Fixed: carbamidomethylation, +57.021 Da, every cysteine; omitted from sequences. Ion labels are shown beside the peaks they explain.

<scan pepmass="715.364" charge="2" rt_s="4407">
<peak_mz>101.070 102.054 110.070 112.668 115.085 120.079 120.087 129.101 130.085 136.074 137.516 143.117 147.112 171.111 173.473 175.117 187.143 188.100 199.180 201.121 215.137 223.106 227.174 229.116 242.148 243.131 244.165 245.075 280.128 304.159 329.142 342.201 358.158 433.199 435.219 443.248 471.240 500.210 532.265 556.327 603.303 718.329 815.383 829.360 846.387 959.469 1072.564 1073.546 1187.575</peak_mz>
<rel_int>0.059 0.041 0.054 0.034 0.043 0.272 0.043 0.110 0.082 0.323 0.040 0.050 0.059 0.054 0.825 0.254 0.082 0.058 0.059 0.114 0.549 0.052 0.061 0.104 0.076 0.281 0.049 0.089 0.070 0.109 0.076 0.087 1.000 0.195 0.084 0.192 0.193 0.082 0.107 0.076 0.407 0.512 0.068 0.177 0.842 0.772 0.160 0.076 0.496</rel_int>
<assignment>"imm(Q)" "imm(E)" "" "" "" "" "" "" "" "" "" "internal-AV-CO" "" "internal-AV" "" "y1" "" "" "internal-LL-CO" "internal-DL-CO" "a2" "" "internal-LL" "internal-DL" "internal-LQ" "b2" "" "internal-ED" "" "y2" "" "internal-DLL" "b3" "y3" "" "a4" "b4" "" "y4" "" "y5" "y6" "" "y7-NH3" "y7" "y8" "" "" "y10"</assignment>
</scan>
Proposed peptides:
#1 LEDLLQDAVEER (99%)
Modifications: none; Calculated mass: 1428.7096 Da; Share of listed intensity explained: 71%; Bond coverage: 10 of 11; Precursor neutral mass: 1428.713 Da; Order taken from the database: L1-E2

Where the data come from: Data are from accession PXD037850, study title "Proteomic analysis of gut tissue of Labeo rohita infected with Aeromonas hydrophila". The sample was sourced from Labeo rohita. The sample: material: intestine tissue; treatment: vehicle (PBS injection); time: 48 hours post infection. The peptides come from proteins digested with trypsin. Instrument: Orbitrap Fusion; fragmentation: HCD.